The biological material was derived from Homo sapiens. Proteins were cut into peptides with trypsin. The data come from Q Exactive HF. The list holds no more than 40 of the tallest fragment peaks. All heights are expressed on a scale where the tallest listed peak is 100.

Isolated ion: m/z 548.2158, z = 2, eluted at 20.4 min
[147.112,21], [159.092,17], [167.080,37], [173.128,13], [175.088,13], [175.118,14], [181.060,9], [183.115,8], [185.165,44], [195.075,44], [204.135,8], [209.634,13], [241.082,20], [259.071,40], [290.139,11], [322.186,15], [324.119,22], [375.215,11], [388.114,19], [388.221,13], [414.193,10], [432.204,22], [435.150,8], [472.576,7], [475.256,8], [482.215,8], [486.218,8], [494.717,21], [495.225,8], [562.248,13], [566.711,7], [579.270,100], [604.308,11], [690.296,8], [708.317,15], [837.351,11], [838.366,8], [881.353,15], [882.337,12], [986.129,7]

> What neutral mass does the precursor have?
Mass (neutral) 1094.417 Da, computed as (m/z − 1.00728) × 2.

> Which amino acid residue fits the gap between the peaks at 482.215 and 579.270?
That is a gap of 97.055, so it matches proline (P) (residue mass 97.053).

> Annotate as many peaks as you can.
y2 +RF: 322.186
y3 +C(cam): 482.215
y4 +P: 579.270
y4++: 290.139
y5 +E: 708.317
y6 +E: 837.351
b2 +(pyro)-QM(ox): 259.071
b3 +E: 388.114
y4-NH3: 562.248
y5-H2O: 690.296
b2-CH4SO: 195.075
b3-CH4SO: 324.119
internal PC(cam)R: 414.193

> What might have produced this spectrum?
(pyro)-QM(ox)EEPC(cam)RF
Confidence: very strong

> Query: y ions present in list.
y2, y3, y4, y5 and y6.

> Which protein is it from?
Glycodelin (PAEP, P09466), residues 173 to 180.

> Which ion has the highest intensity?
The identity of the m/z 579.270 peak is y4: the last 4 residues (PCRF), charge 1+.